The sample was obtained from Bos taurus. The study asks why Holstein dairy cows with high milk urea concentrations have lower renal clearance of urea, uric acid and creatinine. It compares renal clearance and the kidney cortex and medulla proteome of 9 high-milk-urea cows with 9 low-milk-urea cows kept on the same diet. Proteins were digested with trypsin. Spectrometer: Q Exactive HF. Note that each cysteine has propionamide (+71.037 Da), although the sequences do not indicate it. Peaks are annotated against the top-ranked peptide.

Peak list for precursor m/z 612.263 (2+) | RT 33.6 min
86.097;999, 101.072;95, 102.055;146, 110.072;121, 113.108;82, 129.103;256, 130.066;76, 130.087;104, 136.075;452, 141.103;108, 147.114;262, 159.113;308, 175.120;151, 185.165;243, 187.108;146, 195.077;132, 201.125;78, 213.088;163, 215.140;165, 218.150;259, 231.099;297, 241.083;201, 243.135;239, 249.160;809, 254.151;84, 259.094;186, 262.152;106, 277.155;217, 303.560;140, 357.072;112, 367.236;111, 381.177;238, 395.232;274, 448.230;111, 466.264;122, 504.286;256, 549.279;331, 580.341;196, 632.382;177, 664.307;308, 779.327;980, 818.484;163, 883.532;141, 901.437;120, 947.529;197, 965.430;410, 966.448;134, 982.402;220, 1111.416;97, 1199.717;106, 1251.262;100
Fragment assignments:
- 175.120: y(1) +R
- 262.152: y(2) +S
- 448.230: y(3) +W
- 549.279: y(4) +T
- 664.307: y(5) +D
- 779.327: y(6) +D
- 965.430: y(8) +SV
- 259.094: b(2) +EE
- 241.083: b(2)-H2O
- 102.055: a(1)
- 231.099: a(2)
Assignment: EESVDDTWSR
Probability correct: 0.99
Modified residues: none
Theoretical neutral mass: 1222.5102 Da
Intensity explained: 28%
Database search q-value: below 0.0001
Protein: Aminopeptidase (ENPEP, F1MEM5)
Protein's organism: Bos taurus